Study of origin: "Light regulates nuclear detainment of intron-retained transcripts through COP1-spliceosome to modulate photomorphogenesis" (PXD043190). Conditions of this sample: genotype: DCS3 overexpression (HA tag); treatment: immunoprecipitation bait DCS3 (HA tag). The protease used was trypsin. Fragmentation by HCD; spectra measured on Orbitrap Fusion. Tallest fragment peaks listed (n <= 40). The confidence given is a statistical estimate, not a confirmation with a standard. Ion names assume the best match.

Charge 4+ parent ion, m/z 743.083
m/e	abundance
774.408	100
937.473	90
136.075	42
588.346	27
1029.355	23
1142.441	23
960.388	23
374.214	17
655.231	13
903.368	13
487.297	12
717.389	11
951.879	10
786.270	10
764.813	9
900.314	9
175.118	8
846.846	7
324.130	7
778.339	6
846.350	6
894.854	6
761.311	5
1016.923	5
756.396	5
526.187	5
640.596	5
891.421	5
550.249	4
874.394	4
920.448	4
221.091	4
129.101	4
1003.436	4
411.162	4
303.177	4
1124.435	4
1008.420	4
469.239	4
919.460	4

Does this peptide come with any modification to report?
No.

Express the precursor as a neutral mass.
Neutral mass: 2968.303 Da; formula: (m/z − 1.00728) × 4.

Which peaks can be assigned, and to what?
y1 = 175.118; y2 = 303.177; y3 = 374.214; y4 = 487.297; y5 = 588.346; y6 = 717.389; y7 = 774.408; y8 = 937.473; y8(2+) = 469.239; b3 = 324.130; b4 = 411.162; b5 = 526.187; b6 = 655.231; b7 = 786.270; b8 = 900.314; b9 = 1029.355; b10 = 1142.441; b13(2+) = 764.813; b14(2+) = 846.350; b15(2+) = 903.368; b16(2+) = 960.388; b16(3+) = 640.596; b17(2+) = 1016.923; y7-H2O = 756.396; y8-H2O = 919.460; y8-NH3 = 920.448; b10-H2O = 1124.435; b15-NH3(2+) = 894.854; b16-NH3(2+) = 951.879; b17-NH3(2+) = 1008.420; internal YG = 221.091; internal KEEY = 550.249; Imm-Y = 136.075; b14(2+) iso1 = 846.846

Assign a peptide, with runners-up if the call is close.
{"ADHSDEMNEIKEEYNNLYGETLAQR": "99%"}

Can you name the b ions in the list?
b3, b4, b5, b6, b7, b8, b9, b10, b13, b14, b15, b16 and b17.

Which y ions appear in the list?
y1, y2, y3, y4, y5, y6, y7 and y8.

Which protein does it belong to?
Annexin D4 (ANN4, Q9ZVJ6), residues 274 to 298 (shared; other genes: 2).

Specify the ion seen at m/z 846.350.
m/z 846.350 represents b14(2+), namely the first 14 residues (ADHSDEMNEIKEEY), charge 2+.